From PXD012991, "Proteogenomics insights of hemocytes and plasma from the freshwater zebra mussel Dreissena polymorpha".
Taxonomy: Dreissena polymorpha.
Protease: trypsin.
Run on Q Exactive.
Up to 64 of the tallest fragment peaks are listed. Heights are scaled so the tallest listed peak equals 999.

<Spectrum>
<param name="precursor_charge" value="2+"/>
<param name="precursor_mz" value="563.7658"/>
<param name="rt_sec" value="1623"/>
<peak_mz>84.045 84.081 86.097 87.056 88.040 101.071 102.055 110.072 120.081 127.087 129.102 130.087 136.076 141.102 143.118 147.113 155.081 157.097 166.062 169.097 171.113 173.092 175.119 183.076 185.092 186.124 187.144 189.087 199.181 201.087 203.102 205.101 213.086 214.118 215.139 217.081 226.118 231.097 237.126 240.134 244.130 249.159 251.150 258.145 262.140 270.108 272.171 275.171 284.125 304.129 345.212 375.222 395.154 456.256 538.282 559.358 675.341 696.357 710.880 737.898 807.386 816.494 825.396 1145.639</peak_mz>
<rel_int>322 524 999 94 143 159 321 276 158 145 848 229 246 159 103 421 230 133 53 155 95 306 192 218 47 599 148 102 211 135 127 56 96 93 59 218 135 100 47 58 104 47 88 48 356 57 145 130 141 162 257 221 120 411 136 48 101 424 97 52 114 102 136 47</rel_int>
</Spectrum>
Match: EATEGTYIDK
P(correct): 99%
Elemental formula: C48H75N11O20 | Calculated monoisotopic mass: 1125.5190 Da | Bond coverage: 7 of 9 | From protein: Small ribosomal subunit protein uS17 (DPMN_011404, A0A9D4S2G2) | Position in protein: 60-69 | Protein's organism: Dreissena polymorpha | Order not fixed by the main ion series: E1-A2, G5-T6
What each peak is:
- 84.045: imm. E-H2O
- 84.081: imm. K-NH3
- 86.097: imm. L/I
- 88.040: imm. D
- 102.055: a1
- 129.102: y1-H2O
- 130.087: y1-NH3
- 136.076: imm. Y
- 147.113: y1
- 173.092: a2
- 183.076: b2-H2O
- 201.087: b2
- 244.130: y2-H2O
- 262.140: y2
- 284.125: b3-H2O
- 375.222: y3
- 538.282: y4
- 696.357: y6
- 807.386: y7-H2O
- 825.396: y7